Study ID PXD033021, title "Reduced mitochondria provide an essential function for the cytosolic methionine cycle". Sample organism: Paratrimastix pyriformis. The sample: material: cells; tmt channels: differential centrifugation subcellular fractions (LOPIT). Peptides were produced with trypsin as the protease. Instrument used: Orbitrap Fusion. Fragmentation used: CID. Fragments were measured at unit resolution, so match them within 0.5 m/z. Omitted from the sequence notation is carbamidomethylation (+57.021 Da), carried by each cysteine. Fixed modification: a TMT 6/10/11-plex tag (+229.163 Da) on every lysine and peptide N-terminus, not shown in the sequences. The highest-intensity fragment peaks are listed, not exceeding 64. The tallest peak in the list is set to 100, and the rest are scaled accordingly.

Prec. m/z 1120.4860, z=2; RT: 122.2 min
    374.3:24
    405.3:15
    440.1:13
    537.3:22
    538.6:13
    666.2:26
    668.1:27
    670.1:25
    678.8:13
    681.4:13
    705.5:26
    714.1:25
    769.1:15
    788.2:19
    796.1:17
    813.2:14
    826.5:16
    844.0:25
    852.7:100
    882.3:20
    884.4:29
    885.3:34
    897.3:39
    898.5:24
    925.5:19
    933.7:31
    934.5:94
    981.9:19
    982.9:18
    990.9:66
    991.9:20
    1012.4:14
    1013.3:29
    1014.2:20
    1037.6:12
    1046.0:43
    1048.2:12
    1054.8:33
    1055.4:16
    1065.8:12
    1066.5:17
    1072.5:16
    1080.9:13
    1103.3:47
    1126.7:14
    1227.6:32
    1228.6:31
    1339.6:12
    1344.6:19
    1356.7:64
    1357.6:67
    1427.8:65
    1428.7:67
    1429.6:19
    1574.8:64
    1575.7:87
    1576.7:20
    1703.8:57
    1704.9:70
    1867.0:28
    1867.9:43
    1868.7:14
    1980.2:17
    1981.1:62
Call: DYCTQDNTEAFEYLQN
Probability correct: 0.99
Modified residues: only the fixed ones; Chemical formula: C93[13C]4H139N22[15N]O36S; Mass error: -0.2 ppm; Intensity explained: 40%; Bonds covered: 10 of 15; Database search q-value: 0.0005; From protein: 40S ribosomal protein S12 (PAPYR_5805, A0ABQ8UL29); Residues: 370-385; Organism: Paratrimastix pyriformis; Observed mass: 2238.957 Da; Cleavage: one end was not made by the enzyme; Residues whose order the peaks leave open: D1-Q5, Q15-N16
Fragment assignments: 374.3: y3; 537.3: y4; 666.2: y5; 813.2: y6; 884.4: y7; 897.3: b5; 898.5: b5+i; 1012.4: b6; 1013.3: y8; 1014.2: y8+i; 1126.7: b7; 1227.6: b8; 1339.6: b9-17; 1356.7: b9; 1357.6: b9+i; 1427.8: b10; 1428.7: b10+i; 1574.8: b11; 1703.8: b12; 1704.9: b12+i; 1867.0: b13; 1980.2: b14